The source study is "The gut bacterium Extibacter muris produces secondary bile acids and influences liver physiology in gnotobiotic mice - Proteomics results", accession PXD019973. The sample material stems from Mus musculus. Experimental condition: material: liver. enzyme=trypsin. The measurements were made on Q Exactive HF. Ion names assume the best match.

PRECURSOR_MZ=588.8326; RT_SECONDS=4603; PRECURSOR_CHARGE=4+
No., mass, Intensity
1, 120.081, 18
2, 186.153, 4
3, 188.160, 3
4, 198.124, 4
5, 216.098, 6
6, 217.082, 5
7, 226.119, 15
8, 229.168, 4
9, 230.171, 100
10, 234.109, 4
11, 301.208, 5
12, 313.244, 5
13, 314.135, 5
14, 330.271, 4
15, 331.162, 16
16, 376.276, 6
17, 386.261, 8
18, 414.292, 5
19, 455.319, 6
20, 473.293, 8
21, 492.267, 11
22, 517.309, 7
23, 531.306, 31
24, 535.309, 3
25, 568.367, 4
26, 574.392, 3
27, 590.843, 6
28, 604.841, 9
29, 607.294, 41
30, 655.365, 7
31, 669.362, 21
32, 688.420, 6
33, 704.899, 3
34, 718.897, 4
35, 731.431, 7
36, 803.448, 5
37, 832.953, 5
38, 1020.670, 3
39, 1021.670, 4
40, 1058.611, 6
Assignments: 120.081 is immonium F | 198.124 is int(PQ-28) | 216.098 is y2-18 | 217.082 is y2-17 | 226.119 is int(PQ) | 230.171 is cleaved tag | 234.109 is y2 | 314.135 is y3-17 | 331.162 is y3 | 455.319 is int(PK(tmt)) | 473.293 is int(DK(tmt)) | 492.267 is b2 | 531.306 is b5^2+ | 604.841 is b6^2+ | 607.294 is b3 | 669.362 is b7^2+ | 688.420 is y4 | 718.897 is b8^2+ | 731.431 is int(PK(tmt)FE) | 803.448 is y5 | 832.953 is b10^2+
Call: (tmt)-FDDPK(tmt)FEVIDK(tmt)PQS
ID confidence: near certain, 99%
Backbone bonds with an ion: 10 of 13 | Source protein: ATP synthase peripheral stalk subunit F6, mitochondrial (Atp5pf, P97450) | Residues: 95-108 | Measured neutral mass: 2351.301 Da | Order not shown by the fragments: F1-D2, P4-K5, Q13-S14